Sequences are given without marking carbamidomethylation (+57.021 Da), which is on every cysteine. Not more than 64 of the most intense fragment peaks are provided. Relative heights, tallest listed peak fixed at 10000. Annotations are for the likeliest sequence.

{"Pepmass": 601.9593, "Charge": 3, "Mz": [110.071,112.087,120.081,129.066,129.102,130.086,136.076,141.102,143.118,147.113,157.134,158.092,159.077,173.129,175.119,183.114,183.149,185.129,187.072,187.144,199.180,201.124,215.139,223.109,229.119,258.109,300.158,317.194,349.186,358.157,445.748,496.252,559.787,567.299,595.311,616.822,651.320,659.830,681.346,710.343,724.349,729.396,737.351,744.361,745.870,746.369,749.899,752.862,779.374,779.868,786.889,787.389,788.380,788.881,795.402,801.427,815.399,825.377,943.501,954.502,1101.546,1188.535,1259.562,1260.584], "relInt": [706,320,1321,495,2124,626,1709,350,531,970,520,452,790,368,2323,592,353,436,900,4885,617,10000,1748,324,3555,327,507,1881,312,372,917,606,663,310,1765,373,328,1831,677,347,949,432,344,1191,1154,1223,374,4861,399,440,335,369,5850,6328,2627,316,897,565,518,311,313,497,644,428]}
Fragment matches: imm. R-NH3 = 112.087; imm. F = 120.081; internal AG = 129.066; internal LA-CO = 157.134; y1-NH3 = 158.092; internal GE-CO = 159.077; y1 = 175.119; internal LA = 185.129; internal GE = 187.072; a2 = 201.124; b2 = 229.119; internal AGE = 258.109; b3 = 300.158; y3 = 317.194; y10²⁺ = 559.787; y11²⁺ = 595.311; y12-NH3²⁺ = 651.320; y12²⁺ = 659.830; y13²⁺ = 724.349; y7 = 744.361; y14²⁺ = 752.862; y15-H2O²⁺ = 779.374; b15²⁺ = 779.868; y15²⁺ = 788.380; y15²⁺ isotope = 788.881; y8 = 815.399; y10-NH3 = 1101.546
Suggested sequence: DLAGEEAFRAPNTDAAR (high, 99%)
Mods: none
Monoisotopic mass: 1802.8547 Da
Error: +0.7 ppm
Share of listed intensity explained: 62%
Source protein: Zinc finger protein 185 (ZNF185, O15231)
Species: Homo sapiens
Neutral mass: 1802.856 Da
Order not fixed by the main ion series: D1-L2, F8-R9, P11-D14

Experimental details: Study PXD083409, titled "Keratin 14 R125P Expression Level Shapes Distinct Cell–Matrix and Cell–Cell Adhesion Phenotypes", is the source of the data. Species sampled: Homo sapiens. Protease used: trypsin. Acquisition instrument: Q Exactive HF.